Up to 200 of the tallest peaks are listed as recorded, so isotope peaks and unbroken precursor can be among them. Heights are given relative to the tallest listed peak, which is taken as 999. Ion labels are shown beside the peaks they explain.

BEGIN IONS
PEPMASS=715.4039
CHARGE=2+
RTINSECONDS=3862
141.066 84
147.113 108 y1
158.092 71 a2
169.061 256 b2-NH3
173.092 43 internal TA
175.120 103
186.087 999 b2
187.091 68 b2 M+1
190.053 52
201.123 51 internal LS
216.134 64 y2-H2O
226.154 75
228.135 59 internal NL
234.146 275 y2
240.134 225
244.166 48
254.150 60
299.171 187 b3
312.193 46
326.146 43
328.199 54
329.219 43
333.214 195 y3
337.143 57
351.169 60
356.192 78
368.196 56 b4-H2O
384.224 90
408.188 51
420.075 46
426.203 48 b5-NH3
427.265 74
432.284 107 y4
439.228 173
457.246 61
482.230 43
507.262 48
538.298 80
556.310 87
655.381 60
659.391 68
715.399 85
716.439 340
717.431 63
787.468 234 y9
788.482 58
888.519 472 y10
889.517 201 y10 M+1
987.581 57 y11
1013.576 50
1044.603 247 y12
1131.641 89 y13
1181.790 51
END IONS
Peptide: ANLSGVTAGGGLVVSK
Assignment confidence: 99%
Molecular formula: C61H108N18O21; Calculated monoisotopic mass: 1428.7936 Da; Cleavages seen: 10 of 15; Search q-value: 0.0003; Protein match: Serpin B7 (SERPINB7, A0A9L0RQL7); Residues: 565-580

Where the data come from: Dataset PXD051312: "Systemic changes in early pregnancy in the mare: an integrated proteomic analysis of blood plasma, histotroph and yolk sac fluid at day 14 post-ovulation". Species sampled: Equus caballus. Cleaved with trypsin. Peptides were fragmented with HCD.